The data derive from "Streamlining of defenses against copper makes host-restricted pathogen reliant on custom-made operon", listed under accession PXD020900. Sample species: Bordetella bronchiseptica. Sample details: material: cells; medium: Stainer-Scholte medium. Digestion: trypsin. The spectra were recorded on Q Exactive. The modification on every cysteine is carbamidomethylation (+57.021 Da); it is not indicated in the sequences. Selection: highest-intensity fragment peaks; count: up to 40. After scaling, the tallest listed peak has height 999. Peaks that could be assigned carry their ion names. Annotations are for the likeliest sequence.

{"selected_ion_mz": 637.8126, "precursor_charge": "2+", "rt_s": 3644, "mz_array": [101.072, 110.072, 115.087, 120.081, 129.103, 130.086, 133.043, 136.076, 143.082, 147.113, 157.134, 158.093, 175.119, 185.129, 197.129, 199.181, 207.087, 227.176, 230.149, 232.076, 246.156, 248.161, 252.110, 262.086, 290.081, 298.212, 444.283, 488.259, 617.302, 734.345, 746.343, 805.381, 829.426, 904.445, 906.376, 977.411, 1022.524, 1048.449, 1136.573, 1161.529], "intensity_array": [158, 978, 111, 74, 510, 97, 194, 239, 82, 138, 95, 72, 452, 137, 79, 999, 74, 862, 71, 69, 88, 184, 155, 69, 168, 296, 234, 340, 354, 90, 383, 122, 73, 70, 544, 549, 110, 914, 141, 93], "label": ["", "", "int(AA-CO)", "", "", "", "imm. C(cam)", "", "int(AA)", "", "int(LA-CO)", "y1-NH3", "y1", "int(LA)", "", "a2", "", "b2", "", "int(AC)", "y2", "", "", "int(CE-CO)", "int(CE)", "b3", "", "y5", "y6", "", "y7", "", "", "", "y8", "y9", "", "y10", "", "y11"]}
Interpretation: ILAACEEGNAAR
Probability: 0.99
Close rivals: nothing close
Formula: C51H87N17O19S
Monoisotopic mass: 1273.6085 Da
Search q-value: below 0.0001
Taxon: Bordetella bronchiseptica
Measured neutral mass: 1273.611 Da
Stretches of unproven order: G8-A10